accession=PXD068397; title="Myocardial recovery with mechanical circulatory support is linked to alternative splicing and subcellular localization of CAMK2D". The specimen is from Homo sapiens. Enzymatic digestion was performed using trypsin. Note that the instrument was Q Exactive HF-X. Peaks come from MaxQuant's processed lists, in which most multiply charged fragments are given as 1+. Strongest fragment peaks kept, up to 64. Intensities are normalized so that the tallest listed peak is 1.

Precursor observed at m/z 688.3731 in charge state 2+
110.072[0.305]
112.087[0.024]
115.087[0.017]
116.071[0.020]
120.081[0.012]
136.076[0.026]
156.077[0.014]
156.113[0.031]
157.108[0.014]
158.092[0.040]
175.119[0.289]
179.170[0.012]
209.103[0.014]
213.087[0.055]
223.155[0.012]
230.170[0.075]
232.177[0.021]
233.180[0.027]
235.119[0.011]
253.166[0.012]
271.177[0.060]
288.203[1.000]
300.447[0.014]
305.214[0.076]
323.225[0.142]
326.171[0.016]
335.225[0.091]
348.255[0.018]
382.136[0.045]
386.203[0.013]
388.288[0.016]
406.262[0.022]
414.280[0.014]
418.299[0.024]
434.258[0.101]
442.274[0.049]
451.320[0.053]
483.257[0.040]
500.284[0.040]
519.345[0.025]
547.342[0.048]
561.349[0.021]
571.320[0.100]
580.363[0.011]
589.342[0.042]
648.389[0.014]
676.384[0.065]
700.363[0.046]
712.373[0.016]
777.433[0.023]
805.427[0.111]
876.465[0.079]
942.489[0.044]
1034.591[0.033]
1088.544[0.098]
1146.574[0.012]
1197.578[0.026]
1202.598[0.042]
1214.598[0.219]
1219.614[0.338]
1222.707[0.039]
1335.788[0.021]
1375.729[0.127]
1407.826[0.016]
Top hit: (tmtpro)-EIEEAPDIR, 99%
Elemental formula: C53[13C]7H99N13[15N]2O21 | Error: +0.1 ppm | Matched intensity: 55% | Backbone bonds with an ion: 7 of 8 | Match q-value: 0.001 | Precursor neutral mass: 1374.732 Da | Residues the ladder does not order: P6-D7
Labelled peaks:
110.072[0.305] <unassigned>
112.087[0.024] <Imm-R-NH3>
115.087[0.017] <unassigned>
116.071[0.020] <unassigned>
120.081[0.012] <unassigned>
136.076[0.026] <unassigned>
156.077[0.014] <unassigned>
156.113[0.031] <unassigned>
157.108[0.014] <y1-H2O>
158.092[0.040] <y1-NH3>
175.119[0.289] <y1>
179.170[0.012] <unassigned>
209.103[0.014] <unassigned>
213.087[0.055] <int(PD)>
223.155[0.012] <unassigned>
230.170[0.075] <unassigned>
232.177[0.021] <unassigned>
233.180[0.027] <unassigned>
235.119[0.011] <unassigned>
253.166[0.012] <unassigned>
271.177[0.060] <y2-NH3>
288.203[1.000] <y2>
300.447[0.014] <unassigned>
305.214[0.076] <whole tag>
323.225[0.142] <unassigned>
326.171[0.016] <int(PDI)>
335.225[0.091] <unassigned>
348.255[0.018] <unassigned>
382.136[0.045] <unassigned>
386.203[0.013] <y3-NH3>
388.288[0.016] <unassigned>
406.262[0.022] <a1>
414.280[0.014] <unassigned>
418.299[0.024] <unassigned>
434.258[0.101] <b1>
442.274[0.049] <unassigned>
451.320[0.053] <unassigned>
483.257[0.040] <y4-NH3>
500.284[0.040] <y4>
519.345[0.025] <a2>
547.342[0.048] <b2>
561.349[0.021] <unassigned>
571.320[0.100] <y5>
580.363[0.011] <unassigned>
589.342[0.042] <unassigned>
648.389[0.014] <a3>
676.384[0.065] <b3>
700.363[0.046] <y6>
712.373[0.016] <unassigned>
777.433[0.023] <a4>
805.427[0.111] <b4>
876.465[0.079] <b5>
942.489[0.044] <y8>
1034.591[0.033] <unassigned>
1088.544[0.098] <b7>
1146.574[0.012] <unassigned>
1197.578[0.026] <unassigned>
1202.598[0.042] <unassigned>
1214.598[0.219] <unassigned>
1219.614[0.338] <unassigned>
1222.707[0.039] <unassigned>
1335.788[0.021] <unassigned>
1375.729[0.127] <unassigned>
1407.826[0.016] <unassigned>